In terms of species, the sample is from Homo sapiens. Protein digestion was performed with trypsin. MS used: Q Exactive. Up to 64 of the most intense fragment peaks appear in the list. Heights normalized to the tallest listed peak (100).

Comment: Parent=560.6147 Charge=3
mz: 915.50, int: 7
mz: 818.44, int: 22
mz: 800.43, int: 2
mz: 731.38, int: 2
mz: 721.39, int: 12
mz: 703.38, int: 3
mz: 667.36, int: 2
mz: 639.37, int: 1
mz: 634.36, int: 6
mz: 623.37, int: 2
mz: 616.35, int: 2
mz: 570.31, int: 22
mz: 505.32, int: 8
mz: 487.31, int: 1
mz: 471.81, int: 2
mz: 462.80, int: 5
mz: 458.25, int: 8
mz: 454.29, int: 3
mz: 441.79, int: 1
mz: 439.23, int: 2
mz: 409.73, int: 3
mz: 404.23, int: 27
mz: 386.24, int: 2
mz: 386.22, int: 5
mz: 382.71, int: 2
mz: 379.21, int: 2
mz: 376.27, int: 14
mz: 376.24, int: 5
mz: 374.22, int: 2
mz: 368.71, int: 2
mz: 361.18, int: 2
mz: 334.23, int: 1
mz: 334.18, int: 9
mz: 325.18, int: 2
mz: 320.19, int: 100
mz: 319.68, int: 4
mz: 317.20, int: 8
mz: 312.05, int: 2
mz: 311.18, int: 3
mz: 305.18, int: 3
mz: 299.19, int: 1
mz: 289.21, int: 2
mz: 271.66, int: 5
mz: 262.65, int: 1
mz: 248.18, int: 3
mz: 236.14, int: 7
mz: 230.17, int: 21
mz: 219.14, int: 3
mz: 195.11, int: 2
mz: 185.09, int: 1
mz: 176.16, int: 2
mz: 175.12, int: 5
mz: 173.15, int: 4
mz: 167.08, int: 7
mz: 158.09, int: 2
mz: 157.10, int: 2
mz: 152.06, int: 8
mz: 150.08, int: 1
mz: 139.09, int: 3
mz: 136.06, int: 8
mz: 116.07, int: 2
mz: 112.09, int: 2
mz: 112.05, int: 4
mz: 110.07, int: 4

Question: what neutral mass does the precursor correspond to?
M = (m/z − 1.00728) × 3 = 1678.822 Da.

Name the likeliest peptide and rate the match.
(+229.16)-SSPS(+79.97)PPPSEEK(+229.16)
Estimated confidence: very strong

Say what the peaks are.
376.27	y(1) +K(+229.16)
505.32	y(2) +E
634.36	y(3) +E
721.39	y(4) +S
818.44	y(5) +P
409.73	y(5)^2
915.50	y(6) +P
458.25	y(6)^2
317.20	b(1) +(+229.16)-S
404.23	b(2) +S
487.31	y(2)-H2O
616.35	y(3)-H2O
703.38	y(4)-H2O
800.43	y(5)-H2O
386.22	b(2)-H2O
570.31	b(4)-H3PO4
667.36	b(5)-H3PO4
289.21	a(1)
376.24	a(2)
230.17	whole tag